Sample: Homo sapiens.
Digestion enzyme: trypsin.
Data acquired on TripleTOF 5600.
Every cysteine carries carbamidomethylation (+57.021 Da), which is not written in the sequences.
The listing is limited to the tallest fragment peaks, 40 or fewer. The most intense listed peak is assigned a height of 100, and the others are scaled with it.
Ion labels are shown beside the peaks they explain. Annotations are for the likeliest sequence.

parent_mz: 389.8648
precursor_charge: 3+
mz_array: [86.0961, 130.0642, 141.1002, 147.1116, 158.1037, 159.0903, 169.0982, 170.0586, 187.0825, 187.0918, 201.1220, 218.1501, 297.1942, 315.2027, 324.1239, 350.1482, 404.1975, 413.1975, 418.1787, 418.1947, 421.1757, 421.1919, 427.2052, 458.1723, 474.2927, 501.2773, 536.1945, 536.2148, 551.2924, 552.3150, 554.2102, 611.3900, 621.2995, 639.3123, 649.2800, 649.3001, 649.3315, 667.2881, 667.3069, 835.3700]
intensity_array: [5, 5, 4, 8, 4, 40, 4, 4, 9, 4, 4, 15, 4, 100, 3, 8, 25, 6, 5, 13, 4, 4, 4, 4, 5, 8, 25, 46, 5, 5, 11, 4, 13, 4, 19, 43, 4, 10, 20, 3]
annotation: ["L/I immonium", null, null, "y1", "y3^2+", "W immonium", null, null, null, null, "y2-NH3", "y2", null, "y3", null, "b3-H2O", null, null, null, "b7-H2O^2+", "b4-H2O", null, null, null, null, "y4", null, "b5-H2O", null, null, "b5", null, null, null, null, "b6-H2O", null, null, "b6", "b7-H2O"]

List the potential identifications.
ETHADLWPAK - near certain, 99%

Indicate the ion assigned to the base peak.
m/z 315.2027: y3, the last 3 residues (PAK), charge 1+.

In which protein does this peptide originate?
Coatomer subunit beta' (COPB2, P35606), residues 813 to 822.

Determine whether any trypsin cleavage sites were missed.
No missed cleavages.

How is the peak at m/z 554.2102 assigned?
The identity of the m/z 554.2102 peak is b5: the first 5 residues (ETHAD), charge 1+.